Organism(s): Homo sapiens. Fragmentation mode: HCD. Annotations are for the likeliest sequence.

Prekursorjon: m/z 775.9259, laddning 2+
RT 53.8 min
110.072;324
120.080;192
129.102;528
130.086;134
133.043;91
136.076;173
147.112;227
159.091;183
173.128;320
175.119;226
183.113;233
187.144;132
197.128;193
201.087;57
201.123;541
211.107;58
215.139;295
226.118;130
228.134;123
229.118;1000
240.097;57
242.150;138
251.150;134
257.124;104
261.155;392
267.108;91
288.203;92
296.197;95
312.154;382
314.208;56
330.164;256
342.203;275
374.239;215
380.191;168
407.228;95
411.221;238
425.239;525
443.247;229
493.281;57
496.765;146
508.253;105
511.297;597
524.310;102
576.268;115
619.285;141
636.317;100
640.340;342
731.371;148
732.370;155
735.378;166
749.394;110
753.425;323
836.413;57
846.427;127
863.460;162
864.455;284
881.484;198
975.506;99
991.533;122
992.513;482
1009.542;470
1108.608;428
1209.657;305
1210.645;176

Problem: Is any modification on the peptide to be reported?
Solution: No modification to report.

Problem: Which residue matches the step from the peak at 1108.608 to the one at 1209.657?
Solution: The observed gap, 101.049, agrees with the residue mass of threonine (T), 101.048.

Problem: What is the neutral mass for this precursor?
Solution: The m/z less the proton mass (1.00728), all multiplied by 2, is 1549.837 Da.

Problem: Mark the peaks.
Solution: immonium H = 110.072; y1-H2O = 129.102; y1-NH3 = 130.086; y1 = 147.112; LT-CO internal = 187.144; LT-H2O internal = 197.128; a2 = 201.123; b2-H2O = 211.107; LT internal = 215.139; VQ internal = 228.134; b2 = 229.118; QI internal = 242.150; HL internal = 251.150; QQ internal = 257.124; y2 = 261.155; EH internal = 267.108; DLT-H2O internal = 312.154; a3 = 314.208; DLT internal = 330.164; b3 = 342.203; y3 = 374.239; IEH internal = 380.191; b4-H2O = 425.239; b4 = 443.247; y8-NH3 2+ = 496.765; QIEH internal = 508.253; y4 = 511.297; b5-H2O = 524.310; y5 = 640.340; y6 = 753.425; y7-NH3 = 864.455; y7 = 881.484; y8-H2O = 991.533; y8-NH3 = 992.513; y8 = 1009.542; y9 = 1108.608; y10 = 1209.657

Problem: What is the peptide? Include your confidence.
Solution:
1. LDLTVQQIEHLNK (confidence 99%)